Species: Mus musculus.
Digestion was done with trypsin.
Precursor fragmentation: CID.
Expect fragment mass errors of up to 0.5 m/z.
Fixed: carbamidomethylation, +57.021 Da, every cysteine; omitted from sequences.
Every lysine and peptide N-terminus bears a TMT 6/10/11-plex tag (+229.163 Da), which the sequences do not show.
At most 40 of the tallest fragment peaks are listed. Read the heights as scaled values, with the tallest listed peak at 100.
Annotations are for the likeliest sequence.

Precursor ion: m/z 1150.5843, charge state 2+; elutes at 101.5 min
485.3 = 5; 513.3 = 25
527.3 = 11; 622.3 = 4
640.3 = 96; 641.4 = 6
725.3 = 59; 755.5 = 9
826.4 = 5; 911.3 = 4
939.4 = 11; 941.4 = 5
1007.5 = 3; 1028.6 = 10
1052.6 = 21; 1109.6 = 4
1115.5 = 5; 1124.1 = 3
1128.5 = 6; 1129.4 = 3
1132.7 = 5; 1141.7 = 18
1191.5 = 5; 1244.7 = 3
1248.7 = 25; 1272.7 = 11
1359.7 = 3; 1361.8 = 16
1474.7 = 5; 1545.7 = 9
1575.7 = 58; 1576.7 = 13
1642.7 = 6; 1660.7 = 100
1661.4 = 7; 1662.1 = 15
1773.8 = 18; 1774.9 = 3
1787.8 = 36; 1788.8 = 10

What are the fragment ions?
ion	m/z
y5	527.3
y6 +L	640.3
y7 +D	755.5
y9 +GE	941.4
y10 +S	1028.6
y11 +Y	1191.5
y12 +G	1248.7
y13 +I	1361.8
y14 +I	1474.7
y15 +T	1575.7
y17 +PD	1787.8
y19++ +PE	1007.5
b3 +GPE	513.3
b5 +PD	725.3
b6 +T	826.4
b7 +I	939.4
b8 +I	1052.6
b9 +G	1109.6
b10 +Y	1272.7
b11 +S	1359.7
b13 +GE	1545.7
b14 +D	1660.7
b15 +L	1773.8
y6-H2O	622.3
b14-H2O	1642.7
a3	485.3
a7	911.3
a10	1244.7
prec-H2O++	1141.7
y6 M+1	641.4
y15 M+1	1576.7
b15 M+1	1774.9
y17 M+1	1788.8

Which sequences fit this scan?
GPEPDTIIGYSGEDLPSAPR (high, 99%)